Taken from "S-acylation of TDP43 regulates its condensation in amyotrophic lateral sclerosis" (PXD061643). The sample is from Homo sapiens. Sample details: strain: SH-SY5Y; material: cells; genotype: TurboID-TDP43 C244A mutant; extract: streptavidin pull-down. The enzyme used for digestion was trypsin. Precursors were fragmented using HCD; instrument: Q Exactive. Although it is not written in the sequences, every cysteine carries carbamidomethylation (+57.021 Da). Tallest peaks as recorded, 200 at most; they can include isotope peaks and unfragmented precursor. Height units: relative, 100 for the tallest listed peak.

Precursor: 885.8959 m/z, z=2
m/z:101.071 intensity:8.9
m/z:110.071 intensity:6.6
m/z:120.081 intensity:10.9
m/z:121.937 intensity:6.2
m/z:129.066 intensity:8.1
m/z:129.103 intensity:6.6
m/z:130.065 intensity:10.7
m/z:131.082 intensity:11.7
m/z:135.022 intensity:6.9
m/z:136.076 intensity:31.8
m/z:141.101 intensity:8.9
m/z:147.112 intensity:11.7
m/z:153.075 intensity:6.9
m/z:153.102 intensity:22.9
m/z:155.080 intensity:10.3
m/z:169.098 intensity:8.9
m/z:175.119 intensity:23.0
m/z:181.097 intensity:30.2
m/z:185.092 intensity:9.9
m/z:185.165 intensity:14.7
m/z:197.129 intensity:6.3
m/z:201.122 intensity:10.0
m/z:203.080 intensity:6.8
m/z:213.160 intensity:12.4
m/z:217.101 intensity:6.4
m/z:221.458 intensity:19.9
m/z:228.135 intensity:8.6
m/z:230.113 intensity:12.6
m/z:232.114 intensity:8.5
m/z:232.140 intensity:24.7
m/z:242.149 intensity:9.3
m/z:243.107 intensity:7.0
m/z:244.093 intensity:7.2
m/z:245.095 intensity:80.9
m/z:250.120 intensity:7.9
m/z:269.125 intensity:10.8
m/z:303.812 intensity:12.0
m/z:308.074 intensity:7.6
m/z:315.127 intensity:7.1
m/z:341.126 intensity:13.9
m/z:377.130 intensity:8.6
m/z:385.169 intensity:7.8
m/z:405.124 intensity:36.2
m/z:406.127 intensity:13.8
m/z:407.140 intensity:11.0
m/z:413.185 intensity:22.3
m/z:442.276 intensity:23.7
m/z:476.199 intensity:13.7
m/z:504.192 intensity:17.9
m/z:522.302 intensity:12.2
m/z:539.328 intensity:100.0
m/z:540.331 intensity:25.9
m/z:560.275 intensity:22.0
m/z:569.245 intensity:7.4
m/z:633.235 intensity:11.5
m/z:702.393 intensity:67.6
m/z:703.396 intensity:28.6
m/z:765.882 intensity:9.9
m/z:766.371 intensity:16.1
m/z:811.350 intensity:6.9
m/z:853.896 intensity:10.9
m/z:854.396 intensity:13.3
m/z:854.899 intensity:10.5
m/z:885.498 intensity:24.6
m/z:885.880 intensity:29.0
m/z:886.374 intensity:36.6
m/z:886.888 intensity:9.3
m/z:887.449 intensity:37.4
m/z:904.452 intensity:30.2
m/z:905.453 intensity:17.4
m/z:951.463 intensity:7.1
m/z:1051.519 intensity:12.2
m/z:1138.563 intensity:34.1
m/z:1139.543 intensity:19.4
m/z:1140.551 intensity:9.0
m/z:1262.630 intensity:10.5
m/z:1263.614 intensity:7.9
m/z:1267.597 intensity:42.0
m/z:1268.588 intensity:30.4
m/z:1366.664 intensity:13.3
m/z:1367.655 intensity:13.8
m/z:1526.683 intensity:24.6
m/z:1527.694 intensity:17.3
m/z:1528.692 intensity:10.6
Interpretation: PM[+15.9949]CVESFSDYPPLGR
P(correct): 0.95
Alternatives: none
Modifications: oxidation on M2; Chemical formula: C77H115N19O25S2; Calculated monoisotopic mass: 1769.7753 Da; Bonds covered: 11 of 14; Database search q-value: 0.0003; Measured neutral mass: 1769.777 Da; Stretches of unproven order: P1-M2, S8-D9, P12-L13
Marked peaks: 120.081: immonium F; 136.076: immonium Y; 175.119: y1+; 181.097: b2-CH4SO+; 217.101: a2+; 232.140: y2+; 245.095: b2+; 308.074: int M[+15.9949]C; 341.126: b3-CH4SO+; 377.130: a3+; 405.124: b3+; 406.127: b3+ isotope; 407.140: int M[+15.9949]CV; 442.276: y4+; 476.199: a4+; 504.192: b4+; 522.302: y5-NH3+; 539.328: y5+; 540.331: y5+ isotope; 633.235: b5+; 702.393: y6+; 703.396: y6+ isotope; 853.896: p-CH4SO++; 854.396: p-CH4SO++ isotope; 854.899: p-CH4SO++ 2nd isotope; 904.452: y8+; 905.453: y8+ isotope; 1051.519: y9+; 1138.563: y10+; 1267.597: y11+; 1366.664: y12+; 1526.683: y13+; 1527.694: y13+ isotope; 1528.692: y13+ 2nd isotope